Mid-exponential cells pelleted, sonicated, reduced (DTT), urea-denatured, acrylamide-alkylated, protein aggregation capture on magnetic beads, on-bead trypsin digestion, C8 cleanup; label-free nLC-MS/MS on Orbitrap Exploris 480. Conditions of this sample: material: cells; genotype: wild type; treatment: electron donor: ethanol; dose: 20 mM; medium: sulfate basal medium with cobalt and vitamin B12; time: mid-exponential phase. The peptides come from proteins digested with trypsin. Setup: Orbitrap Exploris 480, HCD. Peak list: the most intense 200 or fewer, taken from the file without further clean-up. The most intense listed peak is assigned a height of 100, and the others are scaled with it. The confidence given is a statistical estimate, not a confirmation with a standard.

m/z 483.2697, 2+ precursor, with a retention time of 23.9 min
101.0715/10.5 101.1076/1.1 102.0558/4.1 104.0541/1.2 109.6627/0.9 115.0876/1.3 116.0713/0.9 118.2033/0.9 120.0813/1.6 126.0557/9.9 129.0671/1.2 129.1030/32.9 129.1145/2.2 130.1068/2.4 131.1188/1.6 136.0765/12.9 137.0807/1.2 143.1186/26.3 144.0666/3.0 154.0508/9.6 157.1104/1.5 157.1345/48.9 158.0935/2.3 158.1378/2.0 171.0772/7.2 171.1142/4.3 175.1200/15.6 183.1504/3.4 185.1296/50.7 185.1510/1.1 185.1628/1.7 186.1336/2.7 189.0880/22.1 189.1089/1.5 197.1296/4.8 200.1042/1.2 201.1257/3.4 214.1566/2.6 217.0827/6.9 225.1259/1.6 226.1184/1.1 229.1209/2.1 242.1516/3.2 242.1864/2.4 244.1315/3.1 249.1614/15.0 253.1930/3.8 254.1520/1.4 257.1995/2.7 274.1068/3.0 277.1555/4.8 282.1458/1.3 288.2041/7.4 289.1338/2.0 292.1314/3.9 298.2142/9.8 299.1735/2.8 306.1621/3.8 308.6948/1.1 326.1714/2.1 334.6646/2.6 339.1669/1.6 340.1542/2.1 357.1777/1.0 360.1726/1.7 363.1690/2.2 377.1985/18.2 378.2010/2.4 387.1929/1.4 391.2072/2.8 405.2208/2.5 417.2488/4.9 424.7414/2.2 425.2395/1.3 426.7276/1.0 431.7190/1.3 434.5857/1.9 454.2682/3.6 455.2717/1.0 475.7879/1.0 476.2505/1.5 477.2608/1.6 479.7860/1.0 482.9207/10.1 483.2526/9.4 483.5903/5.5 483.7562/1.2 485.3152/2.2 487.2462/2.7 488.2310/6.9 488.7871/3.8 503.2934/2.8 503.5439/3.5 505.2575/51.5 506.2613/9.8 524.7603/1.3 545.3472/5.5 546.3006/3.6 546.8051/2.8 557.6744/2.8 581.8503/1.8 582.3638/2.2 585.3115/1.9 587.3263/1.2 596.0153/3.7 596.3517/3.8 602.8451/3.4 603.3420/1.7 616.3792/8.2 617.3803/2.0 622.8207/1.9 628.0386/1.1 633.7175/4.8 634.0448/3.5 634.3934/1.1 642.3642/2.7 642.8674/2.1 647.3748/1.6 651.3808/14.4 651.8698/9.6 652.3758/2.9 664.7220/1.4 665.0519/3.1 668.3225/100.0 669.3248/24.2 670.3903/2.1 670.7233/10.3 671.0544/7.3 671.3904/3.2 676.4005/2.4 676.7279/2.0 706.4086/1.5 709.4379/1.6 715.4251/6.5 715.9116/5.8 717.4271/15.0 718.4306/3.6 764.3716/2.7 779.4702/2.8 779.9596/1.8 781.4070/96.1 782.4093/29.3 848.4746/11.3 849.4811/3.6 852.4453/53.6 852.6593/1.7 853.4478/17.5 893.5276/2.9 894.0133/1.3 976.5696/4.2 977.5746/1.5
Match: LALYQAMR, probability 0.99
Modified residues: none
Chemical formula: C43H72N12O11S
Calculated mass: 964.5164 Da
Explained intensity: 58%
Cleavages seen: 7 of 7
Fragment ions:
  668.3225 y5
  781.4070 y6
  852.4453 y7
  505.2575 y4
  185.1296 b2
  157.1345 a2
  782.4093 y6 M+1
  669.3248 y5 M+1
  377.1985 y3
  853.4478 y7 M+1
  175.1200 y1
  249.1614 int(LY-CO)
  136.0765 Imm-Y
  101.0715 Imm-Q
  298.2142 b3
  506.2613 y4 M+1
  488.2310 y4-NH3
  277.1555 int(LY)
  292.1314 int(YQ)
  306.1621 y2
  391.2072 y6^2
  186.1336 b2 M+1
  487.2462 y4-H2O
  642.3642 b6-H2O
  334.6646 y5^2
  378.2010 y3 M+1
  158.0935 y1-NH3
  363.1690 int(YQA)
  129.1145 Imm-R
  289.1338 y2-NH3
  158.1378 a2 M+1
  360.1726 y3-NH3
  157.1104 y1-H2O
  476.2505 int(ALYQ)
  137.0807 Imm-Y M+1
  104.0541 Imm-M
  200.1042 int(QA)
  426.7276 y7^2